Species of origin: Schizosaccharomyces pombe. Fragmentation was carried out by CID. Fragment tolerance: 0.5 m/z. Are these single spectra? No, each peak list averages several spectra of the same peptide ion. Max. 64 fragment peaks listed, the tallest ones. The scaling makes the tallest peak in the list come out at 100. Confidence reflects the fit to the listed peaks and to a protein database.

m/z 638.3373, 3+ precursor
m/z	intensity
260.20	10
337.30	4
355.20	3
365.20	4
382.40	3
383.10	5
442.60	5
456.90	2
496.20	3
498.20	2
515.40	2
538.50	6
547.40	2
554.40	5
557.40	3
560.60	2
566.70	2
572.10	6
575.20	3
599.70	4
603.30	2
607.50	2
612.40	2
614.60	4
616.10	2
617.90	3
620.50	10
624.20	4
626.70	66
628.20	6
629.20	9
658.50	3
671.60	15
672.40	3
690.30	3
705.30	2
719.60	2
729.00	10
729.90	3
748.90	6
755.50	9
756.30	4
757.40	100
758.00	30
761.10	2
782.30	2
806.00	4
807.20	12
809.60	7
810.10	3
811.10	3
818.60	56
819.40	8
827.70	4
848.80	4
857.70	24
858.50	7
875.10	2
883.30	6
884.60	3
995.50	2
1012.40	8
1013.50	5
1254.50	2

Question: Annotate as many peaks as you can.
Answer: 260.20: y2, 383.10: b4-NH3, 557.40: y10^2, 572.10: b6, 628.20: b12^2, 671.60: y12^2, 729.00: y13^2, 755.50: y7, 757.40: y14^2, 782.30: b8-H2O, 807.20: y15^2, 818.60: b16-H2O^2, 857.70: y16^2

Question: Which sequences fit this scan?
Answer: QATVGDNNTEKPGLLDLK [firm, 99%]